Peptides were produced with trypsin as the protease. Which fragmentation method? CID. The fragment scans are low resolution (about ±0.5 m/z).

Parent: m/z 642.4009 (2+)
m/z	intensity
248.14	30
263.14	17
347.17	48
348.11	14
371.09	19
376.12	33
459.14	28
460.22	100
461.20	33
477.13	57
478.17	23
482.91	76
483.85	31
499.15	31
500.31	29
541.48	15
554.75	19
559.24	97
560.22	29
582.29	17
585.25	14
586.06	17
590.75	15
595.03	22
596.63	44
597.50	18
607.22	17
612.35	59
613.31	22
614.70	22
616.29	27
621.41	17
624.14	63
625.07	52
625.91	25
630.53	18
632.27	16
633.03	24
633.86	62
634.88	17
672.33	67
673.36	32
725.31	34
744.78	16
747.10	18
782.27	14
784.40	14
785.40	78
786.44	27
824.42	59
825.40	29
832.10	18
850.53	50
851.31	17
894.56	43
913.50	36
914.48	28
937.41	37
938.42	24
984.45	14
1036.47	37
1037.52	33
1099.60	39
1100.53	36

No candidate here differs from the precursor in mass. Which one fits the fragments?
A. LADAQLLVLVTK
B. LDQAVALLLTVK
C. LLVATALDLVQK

The answer is A. The matched b and y ions number 17 for A, 5 for B and 2 for C.

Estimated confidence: firm
Peak assignments: {"248.14": "y2", "347.17": "y3", "371.09": "b4", "460.22": "y4", "461.20": "y4 isotope", "499.15": "b5", "559.24": "y5", "560.22": "y5 isotope", "586.06": "y11++", "612.35": "b6", "613.31": "b6 isotope", "672.33": "y6", "673.36": "y6 isotope", "725.31": "b7", "785.40": "y7", "786.44": "y7 isotope", "824.42": "b8", "825.40": "b8 isotope", "913.50": "y8", "937.41": "b9", "938.42": "b9 isotope", "984.45": "y9", "1036.47": "b10", "1099.60": "y10"}